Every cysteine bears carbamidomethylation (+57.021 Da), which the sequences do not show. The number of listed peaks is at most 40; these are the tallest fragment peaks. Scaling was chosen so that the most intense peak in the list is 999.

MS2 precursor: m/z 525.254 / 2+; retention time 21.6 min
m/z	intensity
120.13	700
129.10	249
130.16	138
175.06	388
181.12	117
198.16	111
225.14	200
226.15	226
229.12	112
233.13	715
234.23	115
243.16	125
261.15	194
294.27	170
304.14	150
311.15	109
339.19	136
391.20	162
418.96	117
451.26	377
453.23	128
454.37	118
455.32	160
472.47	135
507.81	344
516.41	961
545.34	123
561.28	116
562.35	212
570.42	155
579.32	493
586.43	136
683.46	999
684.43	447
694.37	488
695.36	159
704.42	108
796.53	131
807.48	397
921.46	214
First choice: QNLDQFER (99%)
Formula: C44H68N14O16; Intensity explained: 49%; Source protein: Transketolase (tkt, P57195)
Fragment annotation:
120.13  imm F
175.06  y1+
225.14  b2-H2O+
226.15  b2-NH3+
243.16  b2+
304.14  y2+
339.19  b3-NH3+
451.26  y3+
453.23  b4-H2O+
516.41  p-H2O++
561.28  y4-H2O+
579.32  y4+
694.37  y5+
695.36  y5+ M+1
807.48  y6+
921.46  y7+

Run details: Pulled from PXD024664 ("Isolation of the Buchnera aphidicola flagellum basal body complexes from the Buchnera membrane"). Origin (species): Buchnera aphidicola str. APS (Acyrthosiphon pisum). Sample details: strain: APS (symbiont of Acyrthosiphon pisum); material: Buchnera cells isolated from pea aphids; host: Acyrthosiphon pisum line LSR1, 4th instar. The proteins underwent trypsin digestion. Source instrument: Orbitrap Fusion. Fragments were measured at unit resolution, so match them within 0.5 m/z.